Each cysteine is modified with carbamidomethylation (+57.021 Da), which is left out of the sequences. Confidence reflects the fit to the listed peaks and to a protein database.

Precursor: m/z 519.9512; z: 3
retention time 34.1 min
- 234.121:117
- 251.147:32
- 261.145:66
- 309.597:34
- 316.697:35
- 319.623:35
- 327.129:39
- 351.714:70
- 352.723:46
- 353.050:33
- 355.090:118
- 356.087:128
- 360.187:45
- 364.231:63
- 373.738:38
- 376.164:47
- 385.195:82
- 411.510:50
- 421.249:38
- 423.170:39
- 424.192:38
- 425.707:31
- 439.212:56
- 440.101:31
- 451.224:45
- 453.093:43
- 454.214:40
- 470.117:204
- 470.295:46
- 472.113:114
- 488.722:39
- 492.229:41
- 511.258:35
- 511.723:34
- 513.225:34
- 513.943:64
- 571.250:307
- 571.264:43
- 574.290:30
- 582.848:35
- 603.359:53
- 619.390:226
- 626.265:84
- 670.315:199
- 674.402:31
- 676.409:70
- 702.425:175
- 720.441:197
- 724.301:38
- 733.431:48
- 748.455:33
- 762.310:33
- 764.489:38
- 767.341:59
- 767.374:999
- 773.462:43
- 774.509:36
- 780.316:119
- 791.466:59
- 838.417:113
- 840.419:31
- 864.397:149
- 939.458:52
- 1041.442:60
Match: LHLGVVTAPVYCTK
Reliability: secure, 99%
Also possible: n/a
PTMs: only the fixed ones
Chemical formula: C71H116N18O19S
Precursor mass error: -4.3 ppm
Share of listed intensity explained: 51%
Bond coverage: 8 of 13
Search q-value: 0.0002
Source protein: Ribonuclease D (CCNA_03717, A0A0H3CFR3)
Protein positions: 89-102
Protein's organism: Caulobacter vibrioides
Measured neutral mass: 1556.832 Da
Peptide ends: one end was not made by the enzyme
Residues the ladder does not order: L1-H2, Y11-K14
Matched peaks: {"251.147": "b(2)", "351.714": "b(7)-H2O 2+", "360.187": "internal-PVY", "364.231": "b(3)", "421.249": "b(4)", "423.170": "internal-VYC", "511.258": "y(9)-NH3 2+", "513.943": "precursor-H2O 3+", "571.250": "y(4)", "619.390": "b(6)", "670.315": "y(5)", "702.425": "b(7)-H2O", "720.441": "b(7)", "767.374": "y(6)", "773.462": "b(8)-H2O", "791.466": "b(8)", "838.417": "y(7)", "939.458": "y(8)"}

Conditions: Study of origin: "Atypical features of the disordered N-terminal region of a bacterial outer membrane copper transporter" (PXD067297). This one is from Caulobacter vibrioides NA1000. Enzymatic digestion was performed using trypsin. For these measurements the instrument was timsTOF Pro.